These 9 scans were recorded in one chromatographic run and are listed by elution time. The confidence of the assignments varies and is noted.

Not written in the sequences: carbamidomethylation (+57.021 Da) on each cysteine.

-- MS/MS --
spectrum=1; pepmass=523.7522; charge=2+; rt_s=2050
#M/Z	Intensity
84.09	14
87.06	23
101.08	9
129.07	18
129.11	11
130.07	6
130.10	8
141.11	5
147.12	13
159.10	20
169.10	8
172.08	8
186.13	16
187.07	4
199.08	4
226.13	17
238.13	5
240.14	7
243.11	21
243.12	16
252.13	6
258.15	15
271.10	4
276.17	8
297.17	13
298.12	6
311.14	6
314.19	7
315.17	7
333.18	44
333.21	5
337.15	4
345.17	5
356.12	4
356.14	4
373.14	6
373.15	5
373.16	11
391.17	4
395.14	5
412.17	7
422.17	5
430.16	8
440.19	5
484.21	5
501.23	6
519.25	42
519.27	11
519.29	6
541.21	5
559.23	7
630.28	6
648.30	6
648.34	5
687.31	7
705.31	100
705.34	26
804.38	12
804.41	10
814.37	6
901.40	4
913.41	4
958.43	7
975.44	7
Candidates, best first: {"AGNVGEWGEK": 0.99}
Modifications: none; Precursor mass error: +6.7 ppm; Taxon: Helicobacter pylori
Peak assignments: 333.18 y3, 519.25 y4, 648.30 y5, 705.31 y6, 804.38 y7, 975.44 y9, 243.11 b3, 630.28 y5-H2O, 687.31 y6-H2O, 901.40 y8-NH3, 958.43 y9-NH3, 373.15 internal GEW

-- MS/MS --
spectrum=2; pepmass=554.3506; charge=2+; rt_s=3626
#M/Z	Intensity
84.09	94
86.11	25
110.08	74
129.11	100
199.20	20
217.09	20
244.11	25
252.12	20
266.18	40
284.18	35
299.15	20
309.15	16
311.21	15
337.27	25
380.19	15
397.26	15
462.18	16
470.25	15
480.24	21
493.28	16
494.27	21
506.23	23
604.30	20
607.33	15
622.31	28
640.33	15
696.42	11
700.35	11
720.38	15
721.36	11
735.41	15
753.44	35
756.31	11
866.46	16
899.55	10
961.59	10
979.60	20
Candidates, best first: {"KLILENLHK": 0.90}
Modifications: none; Precursor mass error: +4.9 ppm
Peak assignments: 284.18 y2, 397.26 y3, 979.60 y8, 961.59 b8, 494.27 y4-NH3, 735.41 y6-H2O

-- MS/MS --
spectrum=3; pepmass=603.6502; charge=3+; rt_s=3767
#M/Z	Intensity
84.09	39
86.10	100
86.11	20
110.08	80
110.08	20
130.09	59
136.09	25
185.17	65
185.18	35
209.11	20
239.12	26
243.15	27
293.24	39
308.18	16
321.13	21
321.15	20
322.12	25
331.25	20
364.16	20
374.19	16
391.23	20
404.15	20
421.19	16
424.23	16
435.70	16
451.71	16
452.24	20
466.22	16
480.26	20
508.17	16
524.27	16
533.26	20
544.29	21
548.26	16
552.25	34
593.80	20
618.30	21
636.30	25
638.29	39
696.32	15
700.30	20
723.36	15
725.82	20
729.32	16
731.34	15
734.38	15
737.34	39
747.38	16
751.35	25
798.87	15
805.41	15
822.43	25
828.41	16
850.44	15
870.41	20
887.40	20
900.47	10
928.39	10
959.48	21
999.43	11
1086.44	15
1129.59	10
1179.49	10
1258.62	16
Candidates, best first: {"VLSNHEGLHAQEYAIK": 0.90}
Modifications: none; Precursor mass error: +3.9 ppm
Peak assignments: 822.43 y7, 959.48 y8, 480.26 y8^2+, 1129.59 y10, 1258.62 y11, 737.34 b7, 850.44 b8, 593.80 b11^2+, 734.38 y6-NH3, 805.41 y7-NH3, 731.34 b13-NH3^2+

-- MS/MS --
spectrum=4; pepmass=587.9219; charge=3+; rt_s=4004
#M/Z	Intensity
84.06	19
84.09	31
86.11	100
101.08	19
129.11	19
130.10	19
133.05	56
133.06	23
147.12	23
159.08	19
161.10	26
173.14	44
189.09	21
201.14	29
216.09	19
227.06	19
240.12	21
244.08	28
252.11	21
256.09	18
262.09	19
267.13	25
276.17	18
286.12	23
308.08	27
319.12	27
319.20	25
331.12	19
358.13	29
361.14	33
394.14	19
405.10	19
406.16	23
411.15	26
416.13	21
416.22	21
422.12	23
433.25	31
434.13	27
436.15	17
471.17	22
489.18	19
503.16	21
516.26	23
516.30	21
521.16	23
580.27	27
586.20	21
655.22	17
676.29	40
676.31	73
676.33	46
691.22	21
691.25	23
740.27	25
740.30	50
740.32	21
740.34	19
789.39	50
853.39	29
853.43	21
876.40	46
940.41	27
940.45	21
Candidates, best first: {"TSCGTDSLSLCM[+15.9949]NATK": 0.70, "TSCGTVSSELCM[+15.9949]NATK": 0.20}
Peak assignments under the best match: 319.20 y3, 433.25 y4, 580.27 y5, 740.30 y6, 853.39 y7, 940.41 y8, 416.22 y4-NH3, 789.39 y7-CH4SO, 489.18 b5-H2O, 691.25 b7-H2O

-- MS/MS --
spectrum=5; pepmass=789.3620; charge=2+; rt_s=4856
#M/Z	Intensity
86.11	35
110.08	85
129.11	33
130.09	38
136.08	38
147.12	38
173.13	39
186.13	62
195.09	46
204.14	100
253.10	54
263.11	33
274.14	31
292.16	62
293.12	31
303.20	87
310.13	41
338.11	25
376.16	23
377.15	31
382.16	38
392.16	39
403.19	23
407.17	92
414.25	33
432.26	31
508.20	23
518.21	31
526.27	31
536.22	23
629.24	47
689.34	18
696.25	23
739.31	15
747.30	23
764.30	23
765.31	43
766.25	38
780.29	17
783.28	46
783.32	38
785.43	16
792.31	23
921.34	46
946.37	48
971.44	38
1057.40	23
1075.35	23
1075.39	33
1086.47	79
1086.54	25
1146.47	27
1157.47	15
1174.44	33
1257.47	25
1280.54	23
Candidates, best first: {"VTPGHDFNDYEVGK": 0.90}
Modifications: none; Precursor mass error: -4.0 ppm; Taxon: Helicobacter pylori
Peak assignments: 303.20 y3, 971.44 y8, 1086.47 y9, 1280.54 y11, 1146.47 b10

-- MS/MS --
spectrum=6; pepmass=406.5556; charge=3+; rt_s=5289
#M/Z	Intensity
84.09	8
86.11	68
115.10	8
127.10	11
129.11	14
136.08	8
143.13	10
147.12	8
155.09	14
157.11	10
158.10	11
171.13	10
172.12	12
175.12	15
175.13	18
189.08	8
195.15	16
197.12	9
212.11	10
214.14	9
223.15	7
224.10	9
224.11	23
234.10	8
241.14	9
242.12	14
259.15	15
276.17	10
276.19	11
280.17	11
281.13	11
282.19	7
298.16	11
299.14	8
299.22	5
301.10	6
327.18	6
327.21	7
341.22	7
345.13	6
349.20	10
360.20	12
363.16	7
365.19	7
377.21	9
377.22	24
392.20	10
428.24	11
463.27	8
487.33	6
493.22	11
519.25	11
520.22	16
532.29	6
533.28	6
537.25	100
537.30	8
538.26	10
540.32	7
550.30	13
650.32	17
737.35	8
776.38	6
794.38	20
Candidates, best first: {"VGIGPGSICTTR": 0.90}
Modifications: only the fixed ones; Precursor mass error: +17.7 ppm; Taxon: Helicobacter pylori
Peak assignments: 276.17 y2, 377.22 y3, 537.25 y4, 650.32 y5, 794.38 y7, 520.22 y4-NH3, 776.38 y7-H2O, 463.27 b6-H2O, 550.30 b7-H2O, 212.11 internal GPG, 129.11 immonium R

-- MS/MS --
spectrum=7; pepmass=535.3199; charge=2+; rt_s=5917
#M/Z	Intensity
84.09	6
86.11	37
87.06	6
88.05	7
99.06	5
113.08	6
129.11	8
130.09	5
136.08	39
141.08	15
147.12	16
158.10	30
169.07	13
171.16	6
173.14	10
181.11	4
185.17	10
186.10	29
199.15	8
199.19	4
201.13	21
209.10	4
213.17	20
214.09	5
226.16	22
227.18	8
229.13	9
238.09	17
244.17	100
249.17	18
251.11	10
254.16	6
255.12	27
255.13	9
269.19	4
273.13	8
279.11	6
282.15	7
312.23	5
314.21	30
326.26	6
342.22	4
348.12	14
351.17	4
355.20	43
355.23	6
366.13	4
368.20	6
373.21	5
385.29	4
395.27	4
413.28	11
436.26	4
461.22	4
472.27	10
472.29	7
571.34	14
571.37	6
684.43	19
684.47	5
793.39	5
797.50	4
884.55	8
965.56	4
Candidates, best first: {"NASILVVEPK": 0.90}
Modifications: none; Precursor mass error: +6.9 ppm; Taxon: Helicobacter pylori
Peak assignments: 373.21 y3, 472.27 y4, 571.34 y5, 684.43 y6, 797.50 y7, 884.55 y8, 355.20 y3-H2O, 368.20 b4-H2O

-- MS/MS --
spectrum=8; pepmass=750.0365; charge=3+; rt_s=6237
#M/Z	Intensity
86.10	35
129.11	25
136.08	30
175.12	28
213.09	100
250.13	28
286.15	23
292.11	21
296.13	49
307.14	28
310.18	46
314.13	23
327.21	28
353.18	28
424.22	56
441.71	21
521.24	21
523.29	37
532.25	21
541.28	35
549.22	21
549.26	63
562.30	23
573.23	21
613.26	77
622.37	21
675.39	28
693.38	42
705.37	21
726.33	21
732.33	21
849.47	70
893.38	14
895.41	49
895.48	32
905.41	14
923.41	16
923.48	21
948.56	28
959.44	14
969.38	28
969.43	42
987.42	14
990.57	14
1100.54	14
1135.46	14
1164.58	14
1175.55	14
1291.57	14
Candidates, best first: {"M[+15.9949]RHGDISSSPDTVGVAVVNYK": 0.90}
Modifications: oxidation on M1; Precursor mass error: -3.4 ppm; Taxon: Helicobacter pylori
Peak assignments: 310.18 y2, 424.22 y3, 523.29 y4, 693.38 y6, 849.47 y8, 948.56 y9, 726.33 b6, 987.42 b9, 969.43 b9-H2O, 129.11 immonium R

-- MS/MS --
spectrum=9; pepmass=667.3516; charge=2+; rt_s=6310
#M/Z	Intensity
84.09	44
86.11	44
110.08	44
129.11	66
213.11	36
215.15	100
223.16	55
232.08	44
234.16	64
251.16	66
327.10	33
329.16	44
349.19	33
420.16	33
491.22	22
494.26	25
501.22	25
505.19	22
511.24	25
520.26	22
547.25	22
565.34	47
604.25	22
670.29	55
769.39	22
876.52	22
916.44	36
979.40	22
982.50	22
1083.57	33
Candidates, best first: {"HLTSACVFLASK": 0.90}
Modifications: only the fixed ones; Precursor mass error: +2.0 ppm
Peak assignments: 565.34 y5, 982.50 y9, 1083.57 y10, 251.16 b2, 670.29 b6, 769.39 b7, 916.44 b8, 223.16 a2

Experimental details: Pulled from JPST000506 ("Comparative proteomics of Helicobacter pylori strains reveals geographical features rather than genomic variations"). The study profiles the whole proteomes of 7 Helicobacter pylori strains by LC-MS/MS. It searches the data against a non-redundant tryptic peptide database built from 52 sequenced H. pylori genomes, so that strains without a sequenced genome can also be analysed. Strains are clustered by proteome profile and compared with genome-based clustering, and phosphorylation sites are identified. Recorded for this sample: organism: Helicobacter pylori. Proteolysis was carried out with trypsin.